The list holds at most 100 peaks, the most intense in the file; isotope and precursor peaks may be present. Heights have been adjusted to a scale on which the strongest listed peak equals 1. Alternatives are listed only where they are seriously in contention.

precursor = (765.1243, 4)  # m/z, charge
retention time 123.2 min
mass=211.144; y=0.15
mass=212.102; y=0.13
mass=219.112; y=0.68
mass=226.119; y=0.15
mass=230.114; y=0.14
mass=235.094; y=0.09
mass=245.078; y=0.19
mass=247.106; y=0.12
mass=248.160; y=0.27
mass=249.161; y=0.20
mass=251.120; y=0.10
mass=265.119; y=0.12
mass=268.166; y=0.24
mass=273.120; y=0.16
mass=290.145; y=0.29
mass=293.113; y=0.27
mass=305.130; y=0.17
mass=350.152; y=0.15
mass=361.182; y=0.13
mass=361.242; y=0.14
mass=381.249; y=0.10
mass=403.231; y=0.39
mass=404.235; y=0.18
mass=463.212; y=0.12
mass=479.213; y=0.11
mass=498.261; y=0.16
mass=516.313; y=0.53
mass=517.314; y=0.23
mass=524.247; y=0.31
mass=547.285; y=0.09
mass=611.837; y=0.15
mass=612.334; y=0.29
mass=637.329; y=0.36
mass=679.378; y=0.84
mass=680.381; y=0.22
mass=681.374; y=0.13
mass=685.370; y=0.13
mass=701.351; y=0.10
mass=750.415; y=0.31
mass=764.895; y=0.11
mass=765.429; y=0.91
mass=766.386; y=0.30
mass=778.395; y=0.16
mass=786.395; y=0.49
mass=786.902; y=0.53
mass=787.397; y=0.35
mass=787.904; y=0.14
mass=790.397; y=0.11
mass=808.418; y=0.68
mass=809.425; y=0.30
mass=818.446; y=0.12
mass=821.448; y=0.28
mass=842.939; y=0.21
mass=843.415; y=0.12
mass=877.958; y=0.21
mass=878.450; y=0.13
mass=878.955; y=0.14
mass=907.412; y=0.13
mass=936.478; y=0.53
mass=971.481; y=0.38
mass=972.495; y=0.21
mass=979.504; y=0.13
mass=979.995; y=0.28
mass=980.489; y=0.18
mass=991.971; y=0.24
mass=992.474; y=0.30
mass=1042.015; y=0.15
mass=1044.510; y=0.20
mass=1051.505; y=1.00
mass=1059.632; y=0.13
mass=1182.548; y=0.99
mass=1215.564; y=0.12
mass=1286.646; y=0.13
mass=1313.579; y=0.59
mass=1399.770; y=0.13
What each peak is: y2 (290.145); y3 (403.231); y4 (516.313); y5 (679.378); y6 (808.418); y7 (971.481); y9 (1215.564); b7 (818.446); b10++ (611.837); b11++ (685.370); b13++ (786.395); b14++ (842.939); b17++ (979.504); y2-NH3 (273.120); y6-H2O (790.397); b15-NH3++ (877.958); y3 M+1 (404.235); y4 M+1 (517.314); y5 M+1 (680.381); b13++ M+1 (786.902); b13++ M+2 (787.397); b13++ M+3 (787.904); y6 M+1 (809.425)
Proposed peptides:
  SPTPIK[+57.0215]HYLQFSDLSADEYEYLLDR	50%
  SPTPIKH[+57.0215]YLQFSDLSADEYEYLLDR	15%
  [+57.0215]-SPTPIKHYLQFSDLSADEYEYLLDR	5%
The site of the modification is ambiguous.
Observed mass: 3056.468 Da

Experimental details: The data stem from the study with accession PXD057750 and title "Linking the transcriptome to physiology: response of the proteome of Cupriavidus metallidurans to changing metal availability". The sample was taken from Cupriavidus metallidurans CH34. The sample: medium: Tris-buffered mineral salt medium with sodium gluconate. Protein cleavage by trypsin. MS2 spectra: HCD, acquired on Orbitrap Exploris 480.